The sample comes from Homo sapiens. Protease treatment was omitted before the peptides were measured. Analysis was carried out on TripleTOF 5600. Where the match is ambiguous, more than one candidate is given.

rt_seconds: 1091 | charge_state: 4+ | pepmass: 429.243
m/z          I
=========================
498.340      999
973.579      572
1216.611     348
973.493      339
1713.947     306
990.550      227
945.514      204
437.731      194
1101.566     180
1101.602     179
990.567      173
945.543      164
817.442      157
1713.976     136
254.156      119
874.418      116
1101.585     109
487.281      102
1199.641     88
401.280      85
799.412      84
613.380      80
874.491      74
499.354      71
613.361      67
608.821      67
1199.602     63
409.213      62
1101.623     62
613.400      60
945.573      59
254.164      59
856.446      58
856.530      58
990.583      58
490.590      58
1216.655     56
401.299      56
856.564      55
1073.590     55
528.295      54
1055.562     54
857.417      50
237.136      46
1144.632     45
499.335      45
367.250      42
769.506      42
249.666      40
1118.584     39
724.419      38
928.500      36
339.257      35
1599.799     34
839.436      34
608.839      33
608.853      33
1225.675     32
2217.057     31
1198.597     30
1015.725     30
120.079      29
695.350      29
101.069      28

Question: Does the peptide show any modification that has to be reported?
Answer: No, there is none to report.

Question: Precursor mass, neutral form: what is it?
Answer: 1712.943 Da, calculated as (m/z − 1.00728) × 4.

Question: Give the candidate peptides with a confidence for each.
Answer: ELRRFDGVQDPRIL [0.99]

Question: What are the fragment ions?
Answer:
immonium Q: 101.069
immonium F: 120.079
y4++: 249.666
int. PR: 254.164
int. PRI: 367.250
y3: 401.280
b6++: 409.213
b7++: 437.731
b8++: 487.281
b12+++: 490.590
y4: 498.340
y4 isotope: 499.335
b13+++: 528.295
b10++: 608.821
y5: 613.361
y6-NH3: 724.419
b6-H2O: 799.412
b6: 817.442
b7-H2O: 856.446
b7-NH3: 857.417
b7: 874.418
a8: 945.514
b8: 973.493
a9: 1073.590
b9: 1101.585
b10-H2O: 1198.597
b10-NH3: 1199.602
b10: 1216.611
precursor: 1713.947

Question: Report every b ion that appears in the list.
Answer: b6, b7, b8, b9, b10, b12 and b13.

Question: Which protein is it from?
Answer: Membrane-associated progesterone receptor component 1 (PGRMC1, O00264), residues 77 to 90.

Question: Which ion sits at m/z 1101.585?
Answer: m/z 1101.585 represents b9, namely the first 9 residues (ELRRFDGVQ), charge 1+.

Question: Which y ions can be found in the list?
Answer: y3, y4 and y5.